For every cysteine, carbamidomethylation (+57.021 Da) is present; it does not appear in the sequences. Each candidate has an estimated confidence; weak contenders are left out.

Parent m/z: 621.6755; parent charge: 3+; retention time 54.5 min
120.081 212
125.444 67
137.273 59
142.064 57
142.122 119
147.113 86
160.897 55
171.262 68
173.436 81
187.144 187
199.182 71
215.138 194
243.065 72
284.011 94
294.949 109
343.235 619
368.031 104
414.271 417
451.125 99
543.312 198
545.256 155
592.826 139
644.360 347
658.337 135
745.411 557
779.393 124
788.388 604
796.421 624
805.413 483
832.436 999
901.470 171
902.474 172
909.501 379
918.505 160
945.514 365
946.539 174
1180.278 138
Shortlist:
1. ITNSELFILSTTEAPVK, probability 99%
Molecular formula: C84H139N19O28; Calculated monoisotopic mass: 1862.0037 Da; Error: +0.5 ppm; Explained intensity: 70%; Bond coverage: 12 of 16; Source protein: RNA-binding protein FXR2 (FXR2, P51116); Position in protein: 173-189; Species: Homo sapiens; Precursor neutral mass: 1862.005 Da
Ions assigned: 120.08 [imm(F)] | 147.11 [y1] | 187.14 [a2] | 215.14 [b2] | 343.24 [y3] | 414.27 [y4] | 543.31 [y5] | 545.26 [b5] | 644.36 [y6] | 658.34 [b6] | 745.41 [y7] | 788.39 [b7-NH3] | 805.41 [b7] | 832.44 [y8] | 901.47 [b8-NH3] | 902.47 [b8-NH3 13C] | 918.51 [b8] | 945.51 [y9]

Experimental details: Sample source (organism): Homo sapiens. Precursor fragmentation: HCD.